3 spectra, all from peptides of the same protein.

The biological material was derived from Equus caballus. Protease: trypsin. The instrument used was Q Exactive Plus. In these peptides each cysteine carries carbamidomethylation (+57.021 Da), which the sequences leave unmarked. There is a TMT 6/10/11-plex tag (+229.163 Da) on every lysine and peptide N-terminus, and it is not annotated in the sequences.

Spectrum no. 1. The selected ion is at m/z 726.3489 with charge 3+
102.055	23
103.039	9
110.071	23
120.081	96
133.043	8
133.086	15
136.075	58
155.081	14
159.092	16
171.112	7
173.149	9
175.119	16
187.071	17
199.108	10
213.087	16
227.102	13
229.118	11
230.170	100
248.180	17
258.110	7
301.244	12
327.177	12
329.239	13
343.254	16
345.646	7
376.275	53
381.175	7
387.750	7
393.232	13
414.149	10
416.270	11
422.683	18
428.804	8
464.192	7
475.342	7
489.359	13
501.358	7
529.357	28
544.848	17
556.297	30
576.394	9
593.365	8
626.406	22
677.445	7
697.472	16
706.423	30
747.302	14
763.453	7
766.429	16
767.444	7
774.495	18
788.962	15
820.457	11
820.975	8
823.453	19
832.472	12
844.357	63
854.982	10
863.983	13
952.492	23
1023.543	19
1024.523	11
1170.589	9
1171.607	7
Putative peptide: YYPLGEAFYPGPECER
Estimated confidence: very strong, 99%
Labelled peaks: cleaved tag 230.170; imm. F 120.081; y7 844.357; imm. Y 136.075; b2 556.297; imm. E 102.055; b6 952.492; b5 823.453; b7 1023.543; y7^2 422.683; y1 175.119; b4 766.429; y6 747.302; b1 393.232; b8 1170.589; imm. C(cam) 133.043; y5^2 345.646; y3 464.192; internal PGPE 381.175

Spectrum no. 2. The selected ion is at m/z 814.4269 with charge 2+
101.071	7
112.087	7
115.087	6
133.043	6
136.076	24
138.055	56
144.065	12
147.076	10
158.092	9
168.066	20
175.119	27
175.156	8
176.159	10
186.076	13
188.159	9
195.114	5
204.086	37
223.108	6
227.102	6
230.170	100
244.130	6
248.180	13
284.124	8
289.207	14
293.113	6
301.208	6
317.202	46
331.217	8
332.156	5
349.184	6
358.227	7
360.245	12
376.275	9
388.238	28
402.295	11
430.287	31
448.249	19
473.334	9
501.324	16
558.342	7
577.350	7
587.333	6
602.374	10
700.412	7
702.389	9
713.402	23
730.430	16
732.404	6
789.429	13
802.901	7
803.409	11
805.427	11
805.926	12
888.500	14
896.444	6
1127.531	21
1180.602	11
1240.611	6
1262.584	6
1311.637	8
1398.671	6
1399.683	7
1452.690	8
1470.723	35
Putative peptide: SAIGSSGVYEVSSR
Estimated confidence: very strong, 99%
Labelled peaks: cleaved tag 230.170; b1 317.202; b2 388.238; y1 175.119; imm. Y 136.076; y11 1127.531; y4 448.249; b3 501.324; b8 888.500; a1 289.207; b7 789.429; parent-17^2 805.926; a2 360.245; parent-18^2 805.427; b10 1180.602; a3 473.334; y1-17 158.092; y13 1311.637; b4 558.342; imm. R-17 112.087; y12 1240.611; b6 732.404; internal SGV 244.130; y3 349.184; y8 896.444; y3-17 332.156

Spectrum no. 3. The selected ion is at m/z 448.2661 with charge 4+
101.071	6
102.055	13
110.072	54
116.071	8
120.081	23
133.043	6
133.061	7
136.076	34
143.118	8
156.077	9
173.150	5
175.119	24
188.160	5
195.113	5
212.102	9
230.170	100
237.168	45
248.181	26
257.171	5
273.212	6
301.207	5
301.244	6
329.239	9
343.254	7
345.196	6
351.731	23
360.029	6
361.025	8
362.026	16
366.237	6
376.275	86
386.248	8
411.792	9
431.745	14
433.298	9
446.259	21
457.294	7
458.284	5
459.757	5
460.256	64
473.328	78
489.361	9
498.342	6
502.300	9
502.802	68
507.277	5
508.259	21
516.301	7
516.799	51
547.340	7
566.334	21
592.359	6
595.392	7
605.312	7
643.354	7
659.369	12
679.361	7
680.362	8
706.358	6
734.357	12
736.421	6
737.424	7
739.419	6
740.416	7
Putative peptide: KDCGIVADPK
Estimated confidence: very strong, 99%
Labelled peaks: cleaved tag 230.170; y1 376.275; y2 473.328; b4^2 460.256; b5^2 516.799; y2^2 237.168; b2^2 351.731; b6^2 566.334; b3^2 431.745; b8^2 659.369; imm. C(cam) 133.043

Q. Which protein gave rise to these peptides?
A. Fc gamma binding protein (FCGBP, A0A3Q2I7S8).